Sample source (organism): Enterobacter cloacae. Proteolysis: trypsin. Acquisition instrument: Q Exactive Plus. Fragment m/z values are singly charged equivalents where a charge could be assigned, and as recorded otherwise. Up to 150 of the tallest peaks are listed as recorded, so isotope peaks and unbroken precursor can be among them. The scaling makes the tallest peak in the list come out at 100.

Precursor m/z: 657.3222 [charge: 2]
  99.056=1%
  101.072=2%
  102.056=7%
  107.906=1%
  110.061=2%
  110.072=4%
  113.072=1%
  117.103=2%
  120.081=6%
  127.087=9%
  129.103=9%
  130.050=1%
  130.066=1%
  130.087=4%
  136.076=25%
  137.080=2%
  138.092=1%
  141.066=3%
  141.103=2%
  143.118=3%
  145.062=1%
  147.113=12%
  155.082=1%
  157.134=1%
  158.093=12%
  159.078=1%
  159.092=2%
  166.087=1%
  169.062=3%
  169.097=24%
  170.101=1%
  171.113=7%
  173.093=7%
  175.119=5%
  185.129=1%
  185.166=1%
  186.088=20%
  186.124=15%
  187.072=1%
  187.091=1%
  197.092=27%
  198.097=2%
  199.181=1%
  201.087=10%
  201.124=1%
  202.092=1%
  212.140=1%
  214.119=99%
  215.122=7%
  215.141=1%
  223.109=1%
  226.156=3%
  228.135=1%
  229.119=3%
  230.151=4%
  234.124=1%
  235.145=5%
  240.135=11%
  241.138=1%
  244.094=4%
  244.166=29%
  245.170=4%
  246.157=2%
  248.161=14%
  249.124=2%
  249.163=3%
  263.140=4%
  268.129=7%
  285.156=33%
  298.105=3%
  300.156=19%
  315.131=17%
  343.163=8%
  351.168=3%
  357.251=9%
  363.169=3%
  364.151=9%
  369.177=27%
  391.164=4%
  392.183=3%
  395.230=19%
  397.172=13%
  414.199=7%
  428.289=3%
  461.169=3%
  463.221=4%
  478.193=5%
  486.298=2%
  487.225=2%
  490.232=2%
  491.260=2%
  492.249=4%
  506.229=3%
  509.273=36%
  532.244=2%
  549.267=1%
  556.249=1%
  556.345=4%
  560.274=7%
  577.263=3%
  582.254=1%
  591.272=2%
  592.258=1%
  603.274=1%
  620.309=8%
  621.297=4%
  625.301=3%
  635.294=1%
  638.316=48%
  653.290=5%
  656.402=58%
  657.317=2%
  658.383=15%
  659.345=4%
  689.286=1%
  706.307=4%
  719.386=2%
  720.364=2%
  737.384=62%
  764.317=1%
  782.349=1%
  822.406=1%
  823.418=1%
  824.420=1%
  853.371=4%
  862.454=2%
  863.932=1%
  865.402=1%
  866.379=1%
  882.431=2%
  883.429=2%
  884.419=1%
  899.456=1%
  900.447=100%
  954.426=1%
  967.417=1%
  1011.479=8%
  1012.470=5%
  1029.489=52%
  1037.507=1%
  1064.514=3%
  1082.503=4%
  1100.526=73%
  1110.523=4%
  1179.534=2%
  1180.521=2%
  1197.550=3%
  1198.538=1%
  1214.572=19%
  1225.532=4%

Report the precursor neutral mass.
Result 1312.630 Da; calc: (m/z − 1.00728) × 2.

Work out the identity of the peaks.
immonium E 102.056, immonium F 120.081, y1-H2O 129.103, y1-NH3 130.087, immonium Y 136.076, immonium Y iso1 137.080, y1 147.113, internal NA-CO 158.093, internal AE-CO 173.093, internal NA 186.088, a2 186.124, internal NA iso1 187.091, b2-NH3 197.092, b2-NH3 iso1 198.097, internal AE 201.087, internal VE-CO 201.124, internal AE iso1 202.092, b2 214.119, b2 iso1 215.122, internal VE 229.119, y2-H2O 230.151, internal YV-CO 235.145, internal EN 244.094, y2 248.161, internal FT 249.124, y2 iso1 249.163, internal YV 263.140, b3-NH3 268.129, b3 285.156, internal NAE 315.131, internal VEN 343.163, internal NFT 363.169, internal AEY 364.151, internal ENF 391.164, internal EYV 392.183, y3 395.230, b4-NH3 397.172, b4 414.199, internal AEYV 463.221, internal NAEY 478.193, internal VENF 490.232, y4-H2O 491.260, y4-NH3 492.249, internal YVEN 506.229, y4 509.273, a5 549.267, b5 577.263, y5-H2O 620.309, y5 638.316, y6-NH3 720.364, y6 737.384, y7-H2O 882.431, y7-NH3 883.429, y7 900.447, y8-H2O 1011.479, y8-NH3 1012.470, y8 1029.489, y9 1100.526, y10-NH3 1197.550, y10 1214.572

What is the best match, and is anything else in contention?
1) VNAEYVENFTK [0.99]

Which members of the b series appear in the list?
b2, b3, b4 and b5.

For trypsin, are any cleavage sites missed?
Missed cleavages: none.

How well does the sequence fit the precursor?
Compared with the calculated m/z (657.3222), the error amounts to -0.1 ppm.